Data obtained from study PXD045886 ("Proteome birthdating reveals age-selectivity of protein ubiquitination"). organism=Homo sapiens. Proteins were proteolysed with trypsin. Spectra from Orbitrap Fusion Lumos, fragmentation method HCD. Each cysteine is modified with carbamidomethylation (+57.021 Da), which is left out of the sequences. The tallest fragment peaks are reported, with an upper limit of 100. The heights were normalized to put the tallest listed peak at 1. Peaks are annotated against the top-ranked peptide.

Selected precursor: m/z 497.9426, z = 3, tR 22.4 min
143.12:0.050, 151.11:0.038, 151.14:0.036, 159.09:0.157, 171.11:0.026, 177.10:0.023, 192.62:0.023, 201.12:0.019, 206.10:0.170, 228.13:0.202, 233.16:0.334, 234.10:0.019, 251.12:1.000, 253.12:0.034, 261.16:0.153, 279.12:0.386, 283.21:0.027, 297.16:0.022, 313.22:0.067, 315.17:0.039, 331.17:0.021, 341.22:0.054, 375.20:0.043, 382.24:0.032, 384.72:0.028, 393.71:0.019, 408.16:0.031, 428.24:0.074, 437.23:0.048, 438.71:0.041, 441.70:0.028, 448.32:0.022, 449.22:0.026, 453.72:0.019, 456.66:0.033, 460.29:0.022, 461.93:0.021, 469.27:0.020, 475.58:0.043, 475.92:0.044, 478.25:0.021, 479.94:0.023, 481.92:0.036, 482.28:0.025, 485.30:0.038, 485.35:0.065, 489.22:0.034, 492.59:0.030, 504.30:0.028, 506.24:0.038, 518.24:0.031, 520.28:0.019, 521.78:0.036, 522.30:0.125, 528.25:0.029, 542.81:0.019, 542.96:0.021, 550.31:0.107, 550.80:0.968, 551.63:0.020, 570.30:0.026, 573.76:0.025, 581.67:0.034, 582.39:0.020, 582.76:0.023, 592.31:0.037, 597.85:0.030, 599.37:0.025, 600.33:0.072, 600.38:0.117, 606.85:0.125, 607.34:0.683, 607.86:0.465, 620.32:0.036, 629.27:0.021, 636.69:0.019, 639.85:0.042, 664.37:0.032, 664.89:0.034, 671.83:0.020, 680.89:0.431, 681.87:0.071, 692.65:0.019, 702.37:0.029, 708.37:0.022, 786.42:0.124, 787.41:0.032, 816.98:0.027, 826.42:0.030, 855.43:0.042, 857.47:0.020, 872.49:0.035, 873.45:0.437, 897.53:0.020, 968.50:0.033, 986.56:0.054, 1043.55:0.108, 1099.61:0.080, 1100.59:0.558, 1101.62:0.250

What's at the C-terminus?
K, lysine.

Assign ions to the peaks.
151.14 y1
485.35 y4
600.38 y5
986.56 y8
522.30 y9(2+)
550.80 y10(2+)
607.34 y11(2+)
680.89 y12(2+)
279.12 b2
449.22 b4
506.24 b5
428.24 y7-H2O(2+)
251.12 a2
478.25 a5
143.12 int. IG-CO
171.11 int. IG
201.12 int. LS
228.13 int. IGG
233.16 int. FI-CO
261.16 int. FI
315.17 int. GGLS
341.22 int. IGGL
375.20 int. FIGG
159.09 imm W

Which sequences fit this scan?
MFIGGLSWDTTK[Label:2H(4)]K[Label:2H(4)], very strong

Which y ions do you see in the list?
y1, y4, y5, y8, y9, y10, y11 and y12.

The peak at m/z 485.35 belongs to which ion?
The signal at m/z 485.35 corresponds to y4, namely the last 4 residues (TTKK), charge 1+.